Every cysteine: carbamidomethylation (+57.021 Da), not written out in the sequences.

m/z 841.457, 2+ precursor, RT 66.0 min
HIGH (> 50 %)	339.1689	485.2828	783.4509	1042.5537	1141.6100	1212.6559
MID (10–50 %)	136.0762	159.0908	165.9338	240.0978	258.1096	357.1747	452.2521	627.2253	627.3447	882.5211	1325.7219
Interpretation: EQVLAVCVGVAAPVNR, confident
Elemental formula: C72H124N22O22S
Monoisotopic mass: 1680.8981 Da
Share of listed intensity explained: 85%
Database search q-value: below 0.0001
Measured neutral mass: 1680.899 Da
Residues whose order the peaks leave open: E1-Q2, G9-A12, P13-R16
Identified fragments:
  485.2828 y4
  783.4509 y8
  882.5211 y9
  1042.5537 y10
  1141.6100 y11
  1212.6559 y12
  1325.7219 y13
  258.1096 b2
  357.1747 b3
  240.0978 b2-H2O
  339.1689 b3-H2O
  452.2521 b4-H2O

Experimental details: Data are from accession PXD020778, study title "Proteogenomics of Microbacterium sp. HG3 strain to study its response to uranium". Taxonomy: Microbacterium sp. The sample: strain: HG3. Proteolytic enzyme: trypsin. Analysis was carried out on Q Exactive HF.